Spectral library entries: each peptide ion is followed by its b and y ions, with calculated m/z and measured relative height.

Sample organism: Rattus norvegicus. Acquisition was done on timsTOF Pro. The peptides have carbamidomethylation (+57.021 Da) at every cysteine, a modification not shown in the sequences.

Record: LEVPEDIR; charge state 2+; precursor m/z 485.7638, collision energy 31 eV
Mz 243.134 Int 37 b2
Mz 288.203 Int 53 y2
Mz 342.202 Int 27 b3
Mz 403.230 Int 58 y3
Mz 532.273 Int 37 y4
Mz 629.325 Int 100 y5
Mz 728.394 Int 65 y6
Mz 857.436 Int 47 y7

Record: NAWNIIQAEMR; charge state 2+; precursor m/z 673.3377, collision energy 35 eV
Mz 306.159 Int 28 y2
Mz 372.167 Int 63 b3
Mz 486.210 Int 59 b4
Mz 506.239 Int 56 y4
Mz 599.294 Int 80 b5
Mz 634.298 Int 42 y5
Mz 747.382 Int 100 y6
Mz 860.466 Int 47 y7
Mz 974.509 Int 73 y8
Mz 1160.588 Int 36 y9

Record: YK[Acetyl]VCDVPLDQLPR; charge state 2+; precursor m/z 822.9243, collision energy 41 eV
Mz 272.172 Int 50 y2
Mz 334.176 Int 87 b2
Mz 385.256 Int 42 y3
Mz 433.245 Int 100 b3
Mz 513.314 Int 53 y4
Mz 593.275 Int 28 b4
Mz 628.341 Int 22 y5
Mz 708.302 Int 30 b5
Mz 741.425 Int 32 y6
Mz 807.371 Int 27 b6
Mz 838.478 Int 73 y7
Mz 904.423 Int 67 b7
Mz 937.547 Int 24 y8
Mz 1017.507 Int 30 b8
Mz 1052.573 Int 38 y9
Mz 1132.534 Int 5 b9
Mz 1212.604 Int 14 y10
Mz 1311.673 Int 41 y11
Mz 1373.677 Int 15 b11

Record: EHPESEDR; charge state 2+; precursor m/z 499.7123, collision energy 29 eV
Mz 267.109 Int 38 b2
Mz 364.162 Int 17 b3
Mz 419.188 Int 30 y3
Mz 506.221 Int 35 y4
Mz 635.263 Int 9 y5
Mz 732.316 Int 100 y6
Mz 869.375 Int 23 y7

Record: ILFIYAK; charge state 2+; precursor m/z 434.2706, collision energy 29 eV
Mz 218.150 Int 65 y2
Mz 374.244 Int 19 b3
Mz 381.213 Int 100 y3
Mz 494.297 Int 40 y4
Mz 641.366 Int 56 y5
Mz 754.450 Int 37 y6

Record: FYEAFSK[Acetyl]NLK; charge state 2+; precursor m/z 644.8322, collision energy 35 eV
Mz 260.197 Int 49 y2
Mz 311.139 Int 38 b2
Mz 374.240 Int 29 y3
Mz 440.182 Int 42 b3
Mz 511.219 Int 47 b4
Mz 544.345 Int 26 y4
Mz 631.377 Int 82 y5
Mz 658.287 Int 28 b5
Mz 745.319 Int 28 b6
Mz 778.446 Int 78 y6
Mz 849.483 Int 79 y7
Mz 915.425 Int 7 b7
Mz 978.525 Int 100 y8
Mz 1141.589 Int 29 y9
Mz 1142.552 Int 21 b9

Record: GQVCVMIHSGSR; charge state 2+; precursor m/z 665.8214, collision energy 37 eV
Mz 262.151 Int 20 y2
Mz 285.156 Int 53 b3
Mz 319.172 Int 22 y3
Mz 406.204 Int 34 y4
Mz 445.186 Int 29 b4
Mz 543.263 Int 51 y5
Mz 544.255 Int 32 b5
Mz 656.347 Int 63 y6
Mz 675.295 Int 21 b6
Mz 787.388 Int 100 y7
Mz 788.379 Int 17 b7
Mz 886.456 Int 21 y8
Mz 925.438 Int 9 b8
Mz 1012.470 Int 13 b9
Mz 1046.487 Int 30 y9
Mz 1145.555 Int 18 y10

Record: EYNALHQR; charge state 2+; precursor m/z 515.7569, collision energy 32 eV
Mz 303.178 Int 69 y2
Mz 407.156 Int 51 b3
Mz 440.236 Int 100 y3
Mz 553.320 Int 89 y4
Mz 591.277 Int 38 b5
Mz 624.358 Int 67 y5
Mz 738.401 Int 39 y6
Mz 856.395 Int 73 b7
Mz 901.464 Int 81 y7

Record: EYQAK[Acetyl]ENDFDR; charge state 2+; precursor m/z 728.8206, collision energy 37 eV
Mz 290.146 Int 70 y2
Mz 421.172 Int 50 b3
Mz 437.214 Int 68 y3
Mz 492.209 Int 54 b4
Mz 552.241 Int 73 y4
Mz 662.314 Int 88 b5
Mz 666.284 Int 73 y5
Mz 791.357 Int 70 b6
Mz 795.327 Int 95 y6
Mz 965.432 Int 51 y7
Mz 1020.427 Int 25 b8
Mz 1036.469 Int 100 y8
Mz 1164.528 Int 29 y9

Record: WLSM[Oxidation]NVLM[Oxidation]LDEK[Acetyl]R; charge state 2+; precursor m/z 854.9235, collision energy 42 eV
Mz 300.171 Int 88 b2
Mz 345.224 Int 61 y2
Mz 387.203 Int 42 b3
Mz 474.267 Int 69 y3
Mz 534.238 Int 42 b4
Mz 589.294 Int 84 y4
Mz 648.281 Int 98 b5
Mz 702.378 Int 100 y5
Mz 747.349 Int 79 b6
Mz 849.413 Int 49 y6
Mz 860.433 Int 13 b7
Mz 962.498 Int 92 y7
Mz 1007.469 Int 45 b8
Mz 1061.566 Int 94 y8
Mz 1120.553 Int 54 b9
Mz 1175.609 Int 47 y9
Mz 1235.580 Int 11 b10
Mz 1322.644 Int 11 y10
Mz 1364.622 Int 57 b11
Mz 1409.676 Int 41 y11

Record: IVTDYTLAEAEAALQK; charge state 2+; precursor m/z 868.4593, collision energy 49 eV
Mz 213.160 Int 46 b2
Mz 275.171 Int 78 y2
Mz 314.207 Int 31 b3
Mz 388.255 Int 46 y3
Mz 429.234 Int 33 b4
Mz 459.293 Int 7 y4
Mz 530.330 Int 47 y5
Mz 592.298 Int 90 b5
Mz 659.372 Int 44 y6
Mz 693.345 Int 31 b6
Mz 730.409 Int 48 y7
Mz 806.429 Int 26 b7
Mz 859.452 Int 100 y8
Mz 877.467 Int 42 b8
Mz 930.489 Int 100 y9
Mz 1043.573 Int 17 y10
Mz 1144.621 Int 34 y11
Mz 1307.684 Int 31 y12
Mz 1422.711 Int 30 y13

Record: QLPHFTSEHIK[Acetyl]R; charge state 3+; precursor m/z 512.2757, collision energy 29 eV
Mz 298.187 Int 44 y4++
Mz 339.203 Int 48 b3
Mz 345.224 Int 74 y2
Mz 456.749 Int 32 y7++
Mz 458.309 Int 30 y3
Mz 530.283 Int 51 y8++
Mz 595.367 Int 26 y4
Mz 598.812 Int 100 y9++
Mz 647.339 Int 49 y10++
Mz 680.854 Int 18 b11++
Mz 703.881 Int 35 y11++
Mz 724.410 Int 31 y5
Mz 811.442 Int 31 y6
Mz 912.490 Int 29 y7
Mz 1059.558 Int 30 y8

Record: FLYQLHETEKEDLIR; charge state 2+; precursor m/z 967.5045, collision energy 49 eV
Mz 288.203 Int 53 y2
Mz 401.287 Int 64 y3
Mz 424.223 Int 76 b3
Mz 552.282 Int 77 b4
Mz 645.357 Int 31 y5
Mz 665.366 Int 45 b5
Mz 773.452 Int 73 y6
Mz 802.425 Int 100 b6
Mz 902.494 Int 49 y7
Mz 931.467 Int 25 b7
Mz 1003.542 Int 57 y8
Mz 1032.515 Int 47 b8
Mz 1132.584 Int 35 y9
Mz 1269.643 Int 62 y10
Mz 1382.727 Int 42 y11
Mz 1418.695 Int 42 b11

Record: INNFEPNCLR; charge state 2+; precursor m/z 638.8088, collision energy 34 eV
Mz 228.134 Int 24 b2
Mz 342.177 Int 33 b3
Mz 489.246 Int 15 b4
Mz 618.288 Int 5 b5
Mz 659.329 Int 100 y5
Mz 788.372 Int 52 y6
Mz 829.384 Int 5 b7
Mz 935.440 Int 46 y7
Mz 1049.483 Int 12 y8
Mz 1163.526 Int 16 y9